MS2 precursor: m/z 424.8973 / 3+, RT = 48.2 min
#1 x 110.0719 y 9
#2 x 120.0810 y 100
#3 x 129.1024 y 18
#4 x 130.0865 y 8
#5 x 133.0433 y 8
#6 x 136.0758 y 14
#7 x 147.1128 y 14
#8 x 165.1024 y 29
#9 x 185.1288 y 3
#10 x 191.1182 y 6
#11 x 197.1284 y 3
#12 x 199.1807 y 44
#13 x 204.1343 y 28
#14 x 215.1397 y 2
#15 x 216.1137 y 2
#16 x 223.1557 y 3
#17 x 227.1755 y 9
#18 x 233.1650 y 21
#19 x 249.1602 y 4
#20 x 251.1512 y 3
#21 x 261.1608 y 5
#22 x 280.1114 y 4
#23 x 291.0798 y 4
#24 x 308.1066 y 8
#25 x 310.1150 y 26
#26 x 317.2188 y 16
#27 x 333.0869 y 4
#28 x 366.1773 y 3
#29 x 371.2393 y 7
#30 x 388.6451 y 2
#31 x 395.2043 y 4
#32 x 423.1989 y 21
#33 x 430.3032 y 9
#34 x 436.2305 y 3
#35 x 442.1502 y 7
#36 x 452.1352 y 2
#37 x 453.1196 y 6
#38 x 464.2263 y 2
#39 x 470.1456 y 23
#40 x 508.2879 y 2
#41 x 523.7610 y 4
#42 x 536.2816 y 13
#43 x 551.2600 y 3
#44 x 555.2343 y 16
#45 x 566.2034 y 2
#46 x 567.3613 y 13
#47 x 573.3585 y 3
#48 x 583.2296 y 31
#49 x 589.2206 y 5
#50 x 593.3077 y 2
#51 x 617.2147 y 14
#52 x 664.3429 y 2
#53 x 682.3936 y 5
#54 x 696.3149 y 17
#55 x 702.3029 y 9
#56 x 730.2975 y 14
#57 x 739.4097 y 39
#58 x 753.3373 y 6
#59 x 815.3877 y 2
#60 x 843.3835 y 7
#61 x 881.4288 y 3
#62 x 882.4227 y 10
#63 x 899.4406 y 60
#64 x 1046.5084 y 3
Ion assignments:
110.0719	imm. H
120.0810	imm. F
129.1024	y1-H2O+
130.0865	y1-NH3+
133.0433	imm. C(cam)
147.1128	y1+
199.1807	a2+
204.1343	y2+
223.1557	int(HI-CO)
227.1755	b2+
233.1650	int(LF-CO)
251.1512	int(HI)
261.1608	int(LF)
280.1114	int(FC[Carbamidomethyl]-CO)
308.1066	int(FC[Carbamidomethyl])
310.1150	int(GDH)
317.2188	y3+
333.0869	int(C[Carbamidomethyl]GD)
366.1773	int(DHI)
423.1989	int(GDHI)
430.3032	y4+
470.1456	int(C[Carbamidomethyl]GDH)
523.7610	y9++
567.3613	y5+
682.3936	y6+
739.4097	y7+
815.3877	a7+
843.3835	b7+
881.4288	y8-H2O+
899.4406	y8+
1046.5084	y9+
Candidates, best first: {"ILFC[Carbamidomethyl]GDHILGK": "99%"}
Modified residues: carbamidomethylation on C4
Chemical formula: C58H93N15O15S
Monoisotopic mass: 1271.6696 Da
Precursor mass error: +0.3 ppm
Explained intensity: 67%
Backbone bonds with an ion: 9 of 10
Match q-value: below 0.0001
Neutral mass: 1271.670 Da
Order not shown by the fragments: none

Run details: Sample conditions: organism: Treponema phagedenis; material: cell pellet. The peptides result from digestion with trypsin. Instrument | Q Exactive.